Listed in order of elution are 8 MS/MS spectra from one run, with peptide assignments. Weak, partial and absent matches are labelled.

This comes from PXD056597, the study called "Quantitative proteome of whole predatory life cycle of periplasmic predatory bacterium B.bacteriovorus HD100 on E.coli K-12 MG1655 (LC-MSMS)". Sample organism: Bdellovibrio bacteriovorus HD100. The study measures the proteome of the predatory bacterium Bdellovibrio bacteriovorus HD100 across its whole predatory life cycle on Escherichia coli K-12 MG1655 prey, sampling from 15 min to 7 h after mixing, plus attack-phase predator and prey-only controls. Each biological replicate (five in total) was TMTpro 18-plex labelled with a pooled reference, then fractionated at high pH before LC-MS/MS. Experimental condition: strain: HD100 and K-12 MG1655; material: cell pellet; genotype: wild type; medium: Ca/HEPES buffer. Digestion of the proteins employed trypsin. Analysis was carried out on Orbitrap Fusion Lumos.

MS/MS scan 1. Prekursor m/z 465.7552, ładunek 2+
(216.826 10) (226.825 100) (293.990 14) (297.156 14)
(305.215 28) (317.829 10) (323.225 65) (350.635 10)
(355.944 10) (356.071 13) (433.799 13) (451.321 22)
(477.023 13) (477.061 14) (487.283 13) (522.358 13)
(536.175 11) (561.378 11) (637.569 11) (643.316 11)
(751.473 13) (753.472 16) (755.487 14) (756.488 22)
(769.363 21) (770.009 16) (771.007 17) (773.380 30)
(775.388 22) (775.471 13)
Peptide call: unassigned

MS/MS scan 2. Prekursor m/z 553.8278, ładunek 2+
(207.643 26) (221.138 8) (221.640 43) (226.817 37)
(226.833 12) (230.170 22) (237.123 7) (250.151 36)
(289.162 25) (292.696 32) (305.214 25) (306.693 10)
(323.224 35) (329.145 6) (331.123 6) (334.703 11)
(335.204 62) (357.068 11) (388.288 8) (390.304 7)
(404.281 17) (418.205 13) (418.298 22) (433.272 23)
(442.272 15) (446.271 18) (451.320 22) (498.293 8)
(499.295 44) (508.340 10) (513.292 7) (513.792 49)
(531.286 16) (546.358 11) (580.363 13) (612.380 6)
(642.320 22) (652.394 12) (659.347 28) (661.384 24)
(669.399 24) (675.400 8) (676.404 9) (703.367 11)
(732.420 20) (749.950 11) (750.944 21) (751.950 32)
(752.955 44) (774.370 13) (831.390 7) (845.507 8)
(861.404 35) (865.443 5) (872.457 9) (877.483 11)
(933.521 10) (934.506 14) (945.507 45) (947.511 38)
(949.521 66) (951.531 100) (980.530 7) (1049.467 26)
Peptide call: (+304.21)-VAGEALSR [toss-up]
Peak assignments: [(305.214, "tag ion"), (404.281, "b1"), (446.271, "y4"), (661.384, "b4"), (703.367, "y7"), (732.420, "b5"), (845.507, "b6")]
Probable co-eluting peptide: (+304.21)-HGLGMSDQIENR, charge 3, m/z 554.28; its peaks: y2 289.162, y3 418.205, b2 499.295, y4 531.286, b3 612.380, y5 659.347, b4 669.399, y6 774.370, y7 861.404, y9 1049.467

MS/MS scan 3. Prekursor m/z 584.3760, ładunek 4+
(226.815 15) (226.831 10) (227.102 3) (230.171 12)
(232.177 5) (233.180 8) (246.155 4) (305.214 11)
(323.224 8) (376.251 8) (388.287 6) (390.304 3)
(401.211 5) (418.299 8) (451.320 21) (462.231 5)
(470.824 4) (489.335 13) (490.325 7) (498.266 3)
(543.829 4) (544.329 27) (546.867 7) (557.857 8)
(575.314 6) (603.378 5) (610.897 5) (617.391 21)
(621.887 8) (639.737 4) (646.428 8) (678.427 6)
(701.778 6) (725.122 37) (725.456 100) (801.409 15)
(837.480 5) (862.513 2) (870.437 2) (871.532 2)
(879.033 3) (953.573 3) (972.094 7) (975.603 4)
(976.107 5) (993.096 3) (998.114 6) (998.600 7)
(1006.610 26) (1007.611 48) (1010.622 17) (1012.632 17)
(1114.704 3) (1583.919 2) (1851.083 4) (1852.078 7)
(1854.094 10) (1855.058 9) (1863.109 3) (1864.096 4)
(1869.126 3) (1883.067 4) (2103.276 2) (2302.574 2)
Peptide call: (+304.21)-LK(+304.21)ELQSSGK(+304.21)K(+304.21) [very likely]
Peak assignments: [(305.214, "tag ion"), (390.304, "a1"), (418.299, "b1"), (451.320, "y1"), (470.824, "y3++"), (490.325, "b3++"), (546.867, "b4++"), (557.857, "y5++"), (610.897, "b5++"), (621.887, "y6++"), (639.737, "y9+++"), (678.427, "y7++"), (1114.704, "y5")]

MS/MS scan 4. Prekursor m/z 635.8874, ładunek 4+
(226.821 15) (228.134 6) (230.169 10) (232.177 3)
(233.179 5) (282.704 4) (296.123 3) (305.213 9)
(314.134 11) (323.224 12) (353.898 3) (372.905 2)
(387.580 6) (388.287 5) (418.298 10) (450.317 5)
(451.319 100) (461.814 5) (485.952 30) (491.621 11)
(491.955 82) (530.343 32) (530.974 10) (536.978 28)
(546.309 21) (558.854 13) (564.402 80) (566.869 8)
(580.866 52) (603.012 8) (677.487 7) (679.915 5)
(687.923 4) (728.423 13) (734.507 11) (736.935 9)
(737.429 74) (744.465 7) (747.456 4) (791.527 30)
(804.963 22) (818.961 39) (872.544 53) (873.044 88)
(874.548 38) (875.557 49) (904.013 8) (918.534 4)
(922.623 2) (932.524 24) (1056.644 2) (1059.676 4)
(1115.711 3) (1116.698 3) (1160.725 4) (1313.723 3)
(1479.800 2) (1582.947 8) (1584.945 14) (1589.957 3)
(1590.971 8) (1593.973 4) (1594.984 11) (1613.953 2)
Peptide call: no reliable match

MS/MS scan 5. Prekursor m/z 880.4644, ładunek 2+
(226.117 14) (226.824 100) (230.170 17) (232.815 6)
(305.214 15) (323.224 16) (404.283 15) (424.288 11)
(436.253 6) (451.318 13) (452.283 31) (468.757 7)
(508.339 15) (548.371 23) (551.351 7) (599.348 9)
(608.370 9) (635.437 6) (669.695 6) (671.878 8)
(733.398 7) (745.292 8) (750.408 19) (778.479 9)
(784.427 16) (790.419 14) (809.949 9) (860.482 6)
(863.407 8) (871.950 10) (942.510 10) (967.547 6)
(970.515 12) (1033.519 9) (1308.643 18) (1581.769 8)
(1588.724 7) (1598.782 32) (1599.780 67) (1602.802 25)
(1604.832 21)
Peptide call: (+304.21)-FFQGWPQIYNR [likely]
Peak assignments: [(305.214, "tag ion"), (424.288, "a1"), (452.283, "b1"), (599.348, "b2"), (784.427, "b4"), (790.419, "y6"), (871.950, "p-NH3++"), (942.510, "a5"), (970.515, "b5"), (1033.519, "y8"), (1308.643, "y10")]

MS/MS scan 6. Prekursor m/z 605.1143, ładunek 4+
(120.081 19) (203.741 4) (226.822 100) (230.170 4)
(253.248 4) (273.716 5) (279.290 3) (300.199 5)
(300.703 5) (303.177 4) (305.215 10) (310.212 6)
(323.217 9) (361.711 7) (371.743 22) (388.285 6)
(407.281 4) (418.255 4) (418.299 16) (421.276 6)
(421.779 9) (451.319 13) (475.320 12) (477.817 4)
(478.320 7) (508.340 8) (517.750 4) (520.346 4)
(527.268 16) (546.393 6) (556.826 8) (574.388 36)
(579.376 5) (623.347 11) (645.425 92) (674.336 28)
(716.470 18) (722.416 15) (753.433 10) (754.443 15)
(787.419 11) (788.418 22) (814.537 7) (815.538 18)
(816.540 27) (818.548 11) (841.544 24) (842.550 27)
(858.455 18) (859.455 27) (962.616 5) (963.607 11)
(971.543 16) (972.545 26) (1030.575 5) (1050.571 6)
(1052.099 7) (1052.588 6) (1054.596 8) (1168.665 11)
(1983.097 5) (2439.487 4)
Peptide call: none found
Seems to contain ions of: (+304.21)-LGVAPVLALFSHQR, charge 3, m/z 604.70; its peaks: y2 303.177, b2 475.320, y4 527.268, b3 574.388, b4 645.425, y5 674.336, y6 787.419, b6 841.544, y7 858.455, y8 971.543

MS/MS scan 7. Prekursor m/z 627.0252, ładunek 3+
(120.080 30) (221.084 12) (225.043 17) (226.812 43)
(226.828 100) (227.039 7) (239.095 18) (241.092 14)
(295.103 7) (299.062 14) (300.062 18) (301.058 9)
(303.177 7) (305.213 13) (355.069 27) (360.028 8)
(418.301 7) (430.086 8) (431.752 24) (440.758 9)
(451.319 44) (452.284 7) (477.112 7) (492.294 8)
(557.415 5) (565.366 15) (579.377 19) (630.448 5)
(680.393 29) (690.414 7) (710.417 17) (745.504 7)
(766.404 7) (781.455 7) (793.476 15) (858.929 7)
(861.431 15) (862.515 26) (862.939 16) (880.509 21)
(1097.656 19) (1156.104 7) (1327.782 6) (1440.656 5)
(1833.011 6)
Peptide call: (+304.21)-FLDLSFAAMQK(+304.21) [near certain]
Peak assignments: [(120.080, "immonium F"), (305.213, "tag ion"), (451.319, "y1"), (452.284, "b1"), (565.366, "b2"), (579.377, "y2"), (680.393, "b3"), (710.417, "y3"), (781.455, "y4"), (793.476, "b4"), (880.509, "b5")]

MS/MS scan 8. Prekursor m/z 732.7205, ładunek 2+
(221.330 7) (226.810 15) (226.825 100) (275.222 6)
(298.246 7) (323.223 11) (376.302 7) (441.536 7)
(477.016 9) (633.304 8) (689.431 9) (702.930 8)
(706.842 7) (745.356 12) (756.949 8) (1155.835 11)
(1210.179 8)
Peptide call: unknown